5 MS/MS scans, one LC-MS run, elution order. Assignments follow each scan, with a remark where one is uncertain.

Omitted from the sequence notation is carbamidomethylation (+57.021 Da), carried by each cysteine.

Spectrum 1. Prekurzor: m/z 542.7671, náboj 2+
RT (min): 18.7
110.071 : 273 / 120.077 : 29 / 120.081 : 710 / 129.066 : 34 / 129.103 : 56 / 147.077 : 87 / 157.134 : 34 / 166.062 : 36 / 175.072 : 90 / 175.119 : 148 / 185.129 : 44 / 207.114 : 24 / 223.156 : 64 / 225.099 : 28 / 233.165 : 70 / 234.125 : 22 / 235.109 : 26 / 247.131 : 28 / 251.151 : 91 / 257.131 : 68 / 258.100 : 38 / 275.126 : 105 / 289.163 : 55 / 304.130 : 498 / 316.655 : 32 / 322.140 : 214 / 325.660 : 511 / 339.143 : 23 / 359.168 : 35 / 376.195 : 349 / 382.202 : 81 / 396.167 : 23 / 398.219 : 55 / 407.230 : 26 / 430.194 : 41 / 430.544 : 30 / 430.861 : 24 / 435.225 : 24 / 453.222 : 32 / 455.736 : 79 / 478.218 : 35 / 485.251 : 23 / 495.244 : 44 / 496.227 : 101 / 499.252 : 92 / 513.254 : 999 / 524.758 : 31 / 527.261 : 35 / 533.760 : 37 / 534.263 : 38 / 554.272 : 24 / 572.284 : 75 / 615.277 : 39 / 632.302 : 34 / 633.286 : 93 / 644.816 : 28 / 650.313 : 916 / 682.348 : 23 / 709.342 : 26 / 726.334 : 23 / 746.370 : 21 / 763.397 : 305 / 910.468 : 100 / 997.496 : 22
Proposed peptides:
1. SSFLHHSNR 0.99
Precursor mass error: -1.2 ppm
Explained intensity: 90%
Observed mass: 1083.520 Da
Order not shown by the fragments: none
Assignments:
imm. H 110.071
imm. F 120.081
a2 147.077
b2 175.072
y1 175.119
int SF-CO 207.114
int LH-CO 223.156
int HS 225.099
int SF 235.109
int HH-CO 247.131
int LH 251.151
y4++ 257.131
int HH 275.126
y2 289.163
b3-H2O 304.130
y5-H2O++ 316.655
b3 322.140
y5++ 325.660
int HSN 339.143
y3-NH3 359.168
y3 376.195
y6++ 382.202
int FLH 398.219
a4 407.230
b4 435.225
y7++ 455.736
int SFLH 485.251
y4-H2O 495.244
y4-NH3 496.227
y8++ 499.252
y4 513.254
precursor-H2O++ 533.760
precursor-H2O++ isotope 534.263
b5-H2O 554.272
b5 572.284
y5-H2O 632.302
y5-NH3 633.286
y5 650.313
b6 709.342
y6-NH3 746.370
y6 763.397
y7 910.468
y8 997.496

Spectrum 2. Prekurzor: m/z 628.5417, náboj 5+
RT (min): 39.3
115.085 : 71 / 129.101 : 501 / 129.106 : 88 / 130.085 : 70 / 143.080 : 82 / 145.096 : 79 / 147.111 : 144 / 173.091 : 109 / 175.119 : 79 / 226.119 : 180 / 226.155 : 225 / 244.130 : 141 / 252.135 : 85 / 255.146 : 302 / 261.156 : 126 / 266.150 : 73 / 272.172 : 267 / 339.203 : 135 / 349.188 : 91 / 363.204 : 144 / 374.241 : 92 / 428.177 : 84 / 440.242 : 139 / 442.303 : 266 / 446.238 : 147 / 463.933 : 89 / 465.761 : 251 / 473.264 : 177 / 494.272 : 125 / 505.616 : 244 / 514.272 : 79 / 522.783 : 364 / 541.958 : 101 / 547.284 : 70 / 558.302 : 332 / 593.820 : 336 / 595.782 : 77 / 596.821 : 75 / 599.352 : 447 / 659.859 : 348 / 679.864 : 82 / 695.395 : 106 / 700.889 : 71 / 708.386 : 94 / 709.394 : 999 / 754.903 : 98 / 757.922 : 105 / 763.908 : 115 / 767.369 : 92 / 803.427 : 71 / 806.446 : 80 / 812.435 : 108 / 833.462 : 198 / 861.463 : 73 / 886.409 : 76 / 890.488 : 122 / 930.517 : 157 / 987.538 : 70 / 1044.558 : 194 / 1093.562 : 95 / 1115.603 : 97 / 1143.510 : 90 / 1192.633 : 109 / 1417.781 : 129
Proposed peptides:
1. PKPQLAQKPSQDVPPPATAAAGGPPHPQLNK as its M+1 isotope 0.90
Explained intensity: 78%
Observed mass: 3137.672 Da (M+1 peak)
Order not shown by the fragments: P1-K2, P3-D12, P16-A17, T18-A19, P25-H26, P27-Q28
Assignments:
int AA-CO 115.085
y1-H2O 129.101
y1-NH3 130.085
int AA 143.080
int AT-CO 145.096
y1 147.111
int AT 173.091
int PQ 226.119
b2 226.155
y2-NH3 244.130
int GPP 252.135
y2 261.156
int PPA 266.150
int PQL 339.203
int PPPA 363.204
y3 374.241
int PSQD 428.177
b12+++ 440.242
y8++ 465.761
b13+++ 473.264
y9++ 494.272
b14+++ 505.616
y10-NH3++ 514.272
y10++ 522.783
y17+++ 541.958
y11++ 558.302
y12++ 593.820
y5 599.352
b12++ 659.859
y14++ 679.864
b13++ 709.394
y16-H2O++ 754.903
b14++ 757.922
y16++ 763.908
y17-H2O++ 803.427
b15++ 806.446
y17++ 812.435
y7 833.462
b17++ 890.488
y8 930.517
y9 987.538
y10 1044.558
y11 1115.603
b25-H2O++ 1192.633
b13 1417.781

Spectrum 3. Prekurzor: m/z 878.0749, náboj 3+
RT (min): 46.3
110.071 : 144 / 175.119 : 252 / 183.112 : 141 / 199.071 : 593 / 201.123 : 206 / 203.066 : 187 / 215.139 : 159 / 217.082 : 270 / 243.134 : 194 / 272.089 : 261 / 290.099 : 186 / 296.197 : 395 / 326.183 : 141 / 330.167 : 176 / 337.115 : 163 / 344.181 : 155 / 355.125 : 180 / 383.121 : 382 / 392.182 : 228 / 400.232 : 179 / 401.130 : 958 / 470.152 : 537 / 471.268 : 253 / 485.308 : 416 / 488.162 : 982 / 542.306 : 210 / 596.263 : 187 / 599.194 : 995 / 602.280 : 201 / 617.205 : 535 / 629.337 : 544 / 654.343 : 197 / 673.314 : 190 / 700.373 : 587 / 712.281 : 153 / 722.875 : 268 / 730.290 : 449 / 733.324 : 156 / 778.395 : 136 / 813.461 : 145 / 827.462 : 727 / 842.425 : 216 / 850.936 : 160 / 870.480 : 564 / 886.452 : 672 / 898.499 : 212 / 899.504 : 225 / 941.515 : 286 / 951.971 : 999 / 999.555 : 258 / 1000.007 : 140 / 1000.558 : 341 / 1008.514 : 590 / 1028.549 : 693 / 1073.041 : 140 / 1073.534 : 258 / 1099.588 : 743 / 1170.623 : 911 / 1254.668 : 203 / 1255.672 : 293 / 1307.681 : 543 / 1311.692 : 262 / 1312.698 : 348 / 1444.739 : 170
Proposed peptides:
1. [-17.0265]-QSSDSELMAQQHHAASAGLASAAGPAR 0.99
Precursor mass error: -2.5 ppm
Explained intensity: 76%
Observed mass: 2631.203 Da
Order not shown by the fragments: Q1-S2, S3-D4, G24-A26
Assignments:
imm. H 110.071
y1 175.119
b2 199.071
int SD 203.066
int EL-CO 215.139
int SE 217.082
int EL 243.134
int SSD-H2O 272.089
int SSD 290.099
y3-NH3 326.183
int SEL 330.167
b4-H2O 383.121
y4 400.232
b4 401.130
b5-H2O 470.152
y5 471.268
b5 488.162
y6 542.306
b6-H2O 599.194
b6 617.205
y7 629.337
y15++ 654.343
y8 700.373
b7-H2O 712.281
y16++ 722.875
b7 730.290
y17-NH3++ 778.395
y9 813.461
y18-NH3++ 842.425
y18++ 850.936
y10 870.480
y19++ 886.452
y11 941.515
y20++ 951.971
y21-NH3++ 1000.007
y21++ 1008.514
y12 1028.549
y22++ 1073.041
y22++ isotope 1073.534
y13 1099.588
y14 1170.623
y15 1307.681
y16 1444.739
Probably mixed in: VTLEGPSATAPASSPGLAK (2+), giving b2 201.123, y5 485.308, y9 827.462, y10 898.499, y14 1254.668, y15 1311.692

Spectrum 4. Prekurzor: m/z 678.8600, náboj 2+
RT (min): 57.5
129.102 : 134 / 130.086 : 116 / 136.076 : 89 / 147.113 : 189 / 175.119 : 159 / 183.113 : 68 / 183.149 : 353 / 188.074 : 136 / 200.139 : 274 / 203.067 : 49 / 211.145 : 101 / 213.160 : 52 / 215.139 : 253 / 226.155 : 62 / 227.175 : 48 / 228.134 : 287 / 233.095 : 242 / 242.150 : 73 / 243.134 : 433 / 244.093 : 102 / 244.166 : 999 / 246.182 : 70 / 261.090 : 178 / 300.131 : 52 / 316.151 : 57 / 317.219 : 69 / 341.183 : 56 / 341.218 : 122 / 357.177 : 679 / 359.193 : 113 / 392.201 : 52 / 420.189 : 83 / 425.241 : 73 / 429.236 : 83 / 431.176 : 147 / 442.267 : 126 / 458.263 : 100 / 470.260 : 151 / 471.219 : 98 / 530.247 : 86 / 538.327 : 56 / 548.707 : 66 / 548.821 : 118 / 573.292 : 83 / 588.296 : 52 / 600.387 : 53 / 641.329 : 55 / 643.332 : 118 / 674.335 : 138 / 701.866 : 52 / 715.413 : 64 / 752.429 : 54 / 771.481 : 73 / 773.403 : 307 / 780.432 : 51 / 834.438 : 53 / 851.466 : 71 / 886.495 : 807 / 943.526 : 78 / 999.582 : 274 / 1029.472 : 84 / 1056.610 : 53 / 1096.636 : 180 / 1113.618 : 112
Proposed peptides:
1. LENIIVTDVDPK as its M+1 isotope 0.90
Explained intensity: 65%
Observed mass: 1355.705 Da (M+1 peak)
Order not shown by the fragments: L1-E2
Assignments:
y1-H2O 129.102
y1-NH3 130.086
y1 147.113
int NI-CO 200.139
int IV 213.160
a2 215.139
y2-H2O 226.155
int II 227.175
int NI 228.134
b2 243.134
int EN 244.093
y2 244.166
int VTD 316.151
y3-H2O 341.183
int NII 341.218
b3 357.177
y3 359.193
int IVTD 429.236
int TDVD 431.176
a4 442.267
y4 458.263
b4 470.260
y5 573.292
y6 674.335
y7 773.403
y8 886.495
y9 999.582
y10 1113.618

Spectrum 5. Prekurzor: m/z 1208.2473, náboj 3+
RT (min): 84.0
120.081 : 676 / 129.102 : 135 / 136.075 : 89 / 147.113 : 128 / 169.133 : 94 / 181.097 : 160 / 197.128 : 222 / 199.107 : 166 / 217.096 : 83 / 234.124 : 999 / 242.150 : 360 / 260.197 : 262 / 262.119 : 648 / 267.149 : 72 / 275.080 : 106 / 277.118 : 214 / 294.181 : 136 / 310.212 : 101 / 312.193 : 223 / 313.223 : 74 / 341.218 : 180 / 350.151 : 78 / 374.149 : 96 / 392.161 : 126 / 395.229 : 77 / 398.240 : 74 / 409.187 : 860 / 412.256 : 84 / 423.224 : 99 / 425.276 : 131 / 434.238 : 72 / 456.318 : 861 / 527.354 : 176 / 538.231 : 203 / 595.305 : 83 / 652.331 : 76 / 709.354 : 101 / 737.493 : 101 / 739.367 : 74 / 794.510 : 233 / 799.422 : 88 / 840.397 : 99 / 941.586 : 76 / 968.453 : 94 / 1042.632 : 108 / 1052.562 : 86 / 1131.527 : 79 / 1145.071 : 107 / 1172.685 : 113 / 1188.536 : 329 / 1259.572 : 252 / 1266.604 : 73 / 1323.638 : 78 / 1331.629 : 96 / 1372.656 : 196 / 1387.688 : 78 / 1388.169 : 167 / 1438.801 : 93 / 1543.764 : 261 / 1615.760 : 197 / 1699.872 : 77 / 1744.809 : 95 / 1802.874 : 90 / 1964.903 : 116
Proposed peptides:
1. NFFEPTLLCN[+0.9840]VTQDMLCTHEETFGPLAPVIK 0.50
2. NFFEPTLLCNVTQ[+0.9840]DMLCTHEETFGPLAPVIK 0.20
3. NFFEPTLLCNVTQDMLCTHEETFGPLAPVIK as its M+1 isotope 0.20
Observed mass: 3621.720 Da
Assignments (first sequence):
imm. F 120.081
y1-H2O 129.102
y1 147.113
int PV-CO 169.133
int PT-H2O 181.097
int PV 197.128
int PT 199.107
a2 234.124
y2 260.197
b2 262.119
int FE 277.118
int PTL-H2O 294.181
int PVI 310.212
int PTL 312.193
b3-NH3 392.161
b3 409.187
int PTLL 425.276
y4 456.318
y5 527.354
b4 538.231
y7 737.493
y8 794.510
y9 941.586
y10 1042.632

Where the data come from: The biological material was derived from Homo sapiens. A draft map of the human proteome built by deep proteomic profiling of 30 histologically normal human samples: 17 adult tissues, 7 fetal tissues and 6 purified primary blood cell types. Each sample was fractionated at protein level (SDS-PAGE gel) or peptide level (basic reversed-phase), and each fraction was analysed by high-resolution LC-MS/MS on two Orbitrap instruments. Sample conditions: clinical group: histologically normal; time: adult; material: frontal cortex; extract: basic reversed-phase peptide fractionation; method: basic reversed-phase fractionation, LTQ Orbitrap Elite; fraction: 04. The sample was digested using trypsin. The fragments were produced by HCD.